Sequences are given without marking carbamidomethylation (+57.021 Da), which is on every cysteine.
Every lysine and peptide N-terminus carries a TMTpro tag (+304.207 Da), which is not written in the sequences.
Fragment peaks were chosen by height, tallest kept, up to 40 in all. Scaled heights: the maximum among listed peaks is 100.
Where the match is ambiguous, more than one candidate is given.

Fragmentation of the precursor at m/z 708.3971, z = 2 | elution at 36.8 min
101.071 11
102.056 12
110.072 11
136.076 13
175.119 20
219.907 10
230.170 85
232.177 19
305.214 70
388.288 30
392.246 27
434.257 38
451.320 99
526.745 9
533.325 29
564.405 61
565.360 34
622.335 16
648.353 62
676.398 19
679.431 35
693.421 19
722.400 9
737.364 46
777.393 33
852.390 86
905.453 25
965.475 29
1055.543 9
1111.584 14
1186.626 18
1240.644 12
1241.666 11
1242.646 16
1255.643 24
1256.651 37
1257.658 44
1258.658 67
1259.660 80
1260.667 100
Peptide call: STEDDLK
ID confidence: almost certain
Calculated mass: 1414.7801 Da | Error: -0.3 ppm | Matched intensity: 35% | Order taken from the database: T2-E3
Matched peaks: 102.056: imm. E | 305.214: intact tag | 392.246: b1 | 451.320: y1 | 564.405: y2 | 622.335: b3 | 679.431: y3 | 737.364: b4 | 852.390: b5 | 965.475: b6
Likely interfering peptide: EVDEQM[Oxidation]M[Oxidation]NIQNK, charge 3, m/z 707.03; its peaks: 533.325: b2 | 565.360: y2 | 648.353: b3 | 693.421: y3 | 777.393: b4 | 905.453: b5

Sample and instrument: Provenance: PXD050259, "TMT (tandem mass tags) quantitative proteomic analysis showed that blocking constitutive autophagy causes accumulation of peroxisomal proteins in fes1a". The specimen is from Arabidopsis thaliana. Recorded for this sample: material: seedlings; medium: MS solid medium. The proteins were cleaved with trypsin. The measurements used Q Exactive HF as the mass spectrometer and HCD for fragmentation.